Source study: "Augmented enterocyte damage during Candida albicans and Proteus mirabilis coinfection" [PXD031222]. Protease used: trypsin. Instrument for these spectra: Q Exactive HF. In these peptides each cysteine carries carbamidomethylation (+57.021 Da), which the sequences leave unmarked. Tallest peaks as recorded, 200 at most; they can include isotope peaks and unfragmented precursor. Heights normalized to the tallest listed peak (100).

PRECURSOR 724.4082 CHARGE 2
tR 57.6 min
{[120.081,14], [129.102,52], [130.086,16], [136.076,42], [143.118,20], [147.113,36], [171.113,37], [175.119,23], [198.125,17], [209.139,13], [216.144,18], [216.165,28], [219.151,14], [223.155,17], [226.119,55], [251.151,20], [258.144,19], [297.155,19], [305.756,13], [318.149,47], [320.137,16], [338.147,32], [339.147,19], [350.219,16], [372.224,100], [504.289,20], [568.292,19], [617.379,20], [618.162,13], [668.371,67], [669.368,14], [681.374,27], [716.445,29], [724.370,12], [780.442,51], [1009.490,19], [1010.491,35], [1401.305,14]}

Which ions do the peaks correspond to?
147.113 y_1 +K; 372.224 y_3 +PQ; 668.371 y_6 +PAQ; 171.113 b_2 +GI; 318.149 b_3 +M[+15.9949]; 568.292 b_5 +IH; 681.374 b_6 +L; 780.442 b_7 +V; 129.102 y_1-H2O; 130.086 y_1-NH3; 258.144 y_2-NH3; 504.289 b_5-CH4SO; 617.379 b_6-CH4SO; 716.445 b_7-CH4SO; 143.118 a_2; 198.125 internal-QP-CO; 223.155 internal-IH-CO; 226.119 internal-QP; 251.151 internal-IH; 297.155 internal-PAQ; 350.219 internal-HLV

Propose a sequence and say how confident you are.
1) GIM[+15.9949]IHLVPAQPQK (99%)

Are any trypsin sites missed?
None were missed.

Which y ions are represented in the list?
y1, y3 and y6.

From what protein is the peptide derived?
Protease 3 (ptrA, B4F2F8, Proteus mirabilis), residues 277 to 289.

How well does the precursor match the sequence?
Calculated m/z: 724.4081; error: +0.1 ppm.